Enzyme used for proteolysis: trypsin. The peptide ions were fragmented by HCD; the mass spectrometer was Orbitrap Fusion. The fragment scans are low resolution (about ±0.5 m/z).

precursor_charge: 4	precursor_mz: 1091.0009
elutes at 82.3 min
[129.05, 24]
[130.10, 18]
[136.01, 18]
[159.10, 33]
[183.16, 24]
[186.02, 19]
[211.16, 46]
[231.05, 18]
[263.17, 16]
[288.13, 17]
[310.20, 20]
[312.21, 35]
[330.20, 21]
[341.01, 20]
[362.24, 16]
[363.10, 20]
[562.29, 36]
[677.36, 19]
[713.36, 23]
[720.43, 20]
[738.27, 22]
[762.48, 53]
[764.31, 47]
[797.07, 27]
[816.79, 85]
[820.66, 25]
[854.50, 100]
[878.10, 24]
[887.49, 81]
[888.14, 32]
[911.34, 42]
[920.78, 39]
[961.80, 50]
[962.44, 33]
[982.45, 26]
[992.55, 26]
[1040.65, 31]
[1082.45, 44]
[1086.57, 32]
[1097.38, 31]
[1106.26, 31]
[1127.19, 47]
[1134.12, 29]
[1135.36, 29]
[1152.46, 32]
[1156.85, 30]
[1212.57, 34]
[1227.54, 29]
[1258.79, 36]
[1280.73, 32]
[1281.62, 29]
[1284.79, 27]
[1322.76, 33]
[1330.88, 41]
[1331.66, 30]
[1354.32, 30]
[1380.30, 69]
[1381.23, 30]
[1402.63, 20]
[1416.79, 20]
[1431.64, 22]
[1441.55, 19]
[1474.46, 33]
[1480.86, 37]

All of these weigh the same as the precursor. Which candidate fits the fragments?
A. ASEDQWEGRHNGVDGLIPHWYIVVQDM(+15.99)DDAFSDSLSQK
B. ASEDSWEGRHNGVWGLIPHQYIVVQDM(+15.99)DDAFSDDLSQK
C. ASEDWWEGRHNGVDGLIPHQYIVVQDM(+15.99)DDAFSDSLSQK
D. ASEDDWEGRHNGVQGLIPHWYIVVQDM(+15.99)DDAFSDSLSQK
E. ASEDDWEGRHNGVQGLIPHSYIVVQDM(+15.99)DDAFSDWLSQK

Choose C, ASEDWWEGRHNGVDGLIPHQYIVVQDM(+15.99)DDAFSDSLSQK.

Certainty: near certain, 99%
Ions assigned: 854.50 -> b22^3; 816.79 -> b21^3; 887.49 -> b23^3; 1380.30 -> b24^2; 762.48 -> b20^3; 961.80 -> b17^2; 764.31 -> y7; 1127.19 -> b29^3; 1082.45 -> y29^3; 911.34 -> y8; 1330.88 -> b23^2; 920.78 -> b24^3; 562.29 -> y5; 1212.57 -> y11; 1474.46 -> y13; 1086.57 -> parent-H2O^4; 1097.38 -> y10; 982.45 -> y9; 820.66 -> b14^2; 129.05 -> y1-H2O; 713.36 -> b12^2; 677.36 -> y6; 136.01 -> immonium Y; 288.13 -> b3; 362.24 -> y3